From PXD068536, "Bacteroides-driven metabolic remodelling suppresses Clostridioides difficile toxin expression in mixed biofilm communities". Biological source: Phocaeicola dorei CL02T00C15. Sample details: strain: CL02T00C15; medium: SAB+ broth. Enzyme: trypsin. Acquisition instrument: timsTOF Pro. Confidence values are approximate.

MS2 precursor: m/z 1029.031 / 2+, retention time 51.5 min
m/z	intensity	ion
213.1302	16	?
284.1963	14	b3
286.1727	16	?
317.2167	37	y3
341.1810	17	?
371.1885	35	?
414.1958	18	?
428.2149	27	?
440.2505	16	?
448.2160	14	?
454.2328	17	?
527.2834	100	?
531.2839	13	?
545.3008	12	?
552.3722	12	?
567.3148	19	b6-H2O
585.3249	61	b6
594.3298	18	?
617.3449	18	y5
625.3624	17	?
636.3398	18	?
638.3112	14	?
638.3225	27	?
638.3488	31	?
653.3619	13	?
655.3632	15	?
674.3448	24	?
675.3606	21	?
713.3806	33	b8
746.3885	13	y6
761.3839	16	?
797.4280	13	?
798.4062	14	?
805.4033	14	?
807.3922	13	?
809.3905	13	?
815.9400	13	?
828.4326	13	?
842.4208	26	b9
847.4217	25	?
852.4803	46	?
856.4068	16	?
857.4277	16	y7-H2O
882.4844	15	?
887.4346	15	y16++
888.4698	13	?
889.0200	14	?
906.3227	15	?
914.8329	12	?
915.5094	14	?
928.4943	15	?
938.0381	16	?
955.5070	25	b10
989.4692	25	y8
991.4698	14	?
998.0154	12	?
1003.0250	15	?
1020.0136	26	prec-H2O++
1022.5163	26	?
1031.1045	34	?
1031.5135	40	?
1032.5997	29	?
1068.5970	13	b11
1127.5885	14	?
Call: GILTAEGAEIINEENWGLK
Confidence in the match: near certain
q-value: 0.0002
Protein match: Small ribosomal subunit protein bS6 (rpsF, A0A5C6KUV7)
Protein's organism: Phocaeicola dorei
Stretches of unproven order: G1-L3, T4-E6, G7-A8, N12-E13, N15-W16, G17-K19